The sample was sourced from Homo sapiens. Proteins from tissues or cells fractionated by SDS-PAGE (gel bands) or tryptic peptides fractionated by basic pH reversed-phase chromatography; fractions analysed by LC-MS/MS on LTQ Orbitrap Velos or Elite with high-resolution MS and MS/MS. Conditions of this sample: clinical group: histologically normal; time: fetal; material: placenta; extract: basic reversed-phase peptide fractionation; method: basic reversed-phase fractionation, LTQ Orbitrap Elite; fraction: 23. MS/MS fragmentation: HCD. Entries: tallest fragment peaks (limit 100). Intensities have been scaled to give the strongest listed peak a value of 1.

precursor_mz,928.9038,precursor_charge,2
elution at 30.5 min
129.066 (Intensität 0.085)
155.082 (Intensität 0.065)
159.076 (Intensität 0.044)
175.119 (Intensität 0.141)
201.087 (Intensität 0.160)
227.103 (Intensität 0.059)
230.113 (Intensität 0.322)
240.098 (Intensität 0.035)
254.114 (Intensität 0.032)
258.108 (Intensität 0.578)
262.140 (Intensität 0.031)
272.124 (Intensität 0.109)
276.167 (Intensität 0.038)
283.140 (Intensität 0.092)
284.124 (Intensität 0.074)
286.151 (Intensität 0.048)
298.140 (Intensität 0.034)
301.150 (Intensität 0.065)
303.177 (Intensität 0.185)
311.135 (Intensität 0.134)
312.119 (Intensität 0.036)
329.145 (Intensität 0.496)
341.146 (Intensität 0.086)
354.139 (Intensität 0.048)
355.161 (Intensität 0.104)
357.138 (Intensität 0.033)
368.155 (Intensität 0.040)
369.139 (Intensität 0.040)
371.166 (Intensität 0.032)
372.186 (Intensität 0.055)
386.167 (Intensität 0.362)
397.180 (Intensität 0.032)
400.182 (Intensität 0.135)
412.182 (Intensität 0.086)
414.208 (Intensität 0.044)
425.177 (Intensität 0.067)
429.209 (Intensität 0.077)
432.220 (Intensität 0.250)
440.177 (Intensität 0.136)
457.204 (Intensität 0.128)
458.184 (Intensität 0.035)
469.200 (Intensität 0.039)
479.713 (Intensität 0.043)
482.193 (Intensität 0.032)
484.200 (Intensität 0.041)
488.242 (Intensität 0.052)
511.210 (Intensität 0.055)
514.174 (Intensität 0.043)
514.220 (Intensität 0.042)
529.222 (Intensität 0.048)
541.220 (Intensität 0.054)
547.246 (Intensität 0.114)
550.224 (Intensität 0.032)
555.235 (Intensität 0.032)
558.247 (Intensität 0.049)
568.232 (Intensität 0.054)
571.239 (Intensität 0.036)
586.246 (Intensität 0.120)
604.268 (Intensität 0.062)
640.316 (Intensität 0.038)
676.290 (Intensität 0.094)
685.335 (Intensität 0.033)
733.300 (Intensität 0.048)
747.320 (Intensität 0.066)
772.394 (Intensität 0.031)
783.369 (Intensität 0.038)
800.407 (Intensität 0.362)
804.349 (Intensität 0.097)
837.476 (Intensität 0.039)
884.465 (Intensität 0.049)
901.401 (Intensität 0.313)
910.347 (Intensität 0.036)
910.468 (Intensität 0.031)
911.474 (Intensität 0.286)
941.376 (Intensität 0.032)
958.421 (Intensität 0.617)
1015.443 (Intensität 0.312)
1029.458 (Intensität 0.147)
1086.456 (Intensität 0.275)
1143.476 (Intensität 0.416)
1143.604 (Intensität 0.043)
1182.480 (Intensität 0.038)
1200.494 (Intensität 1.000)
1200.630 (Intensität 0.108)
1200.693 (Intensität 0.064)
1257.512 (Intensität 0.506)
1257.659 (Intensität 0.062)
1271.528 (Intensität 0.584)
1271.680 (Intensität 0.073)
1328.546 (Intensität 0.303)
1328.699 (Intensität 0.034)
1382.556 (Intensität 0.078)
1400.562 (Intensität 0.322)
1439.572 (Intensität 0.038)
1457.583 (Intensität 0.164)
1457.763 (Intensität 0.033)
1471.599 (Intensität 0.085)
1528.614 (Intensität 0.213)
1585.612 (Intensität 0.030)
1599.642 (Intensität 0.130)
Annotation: b2 201.09; b3-H2O 254.11; b3 272.12; a4 301.15; b4-H2O 311.14; b4 329.15; a5 372.19; b5 400.18; b6-H2O 511.21; b6 529.22; y6 604.27; y8 804.35; y10 958.42; y11 1015.44
Possible identities:
1. AEAGAEAGGGAGPGAEDEAGRG (85%)
2. anything else (15%)
Elemental formula: C72H113N25O33
Calculated monoisotopic mass: 1855.7933 Da
Precursor mass error: -0.1 ppm
Intensity explained: 18%
Bonds covered: 9 of 21
From protein: 17-beta-hydroxysteroid dehydrogenase type 1 (HSD17B1, P14061)
Taxon: Homo sapiens
Observed mass: 1855.793 Da
Residues whose order the peaks leave open: A1-E2, A7-A11, P13-G14, A15-E16, D17-G22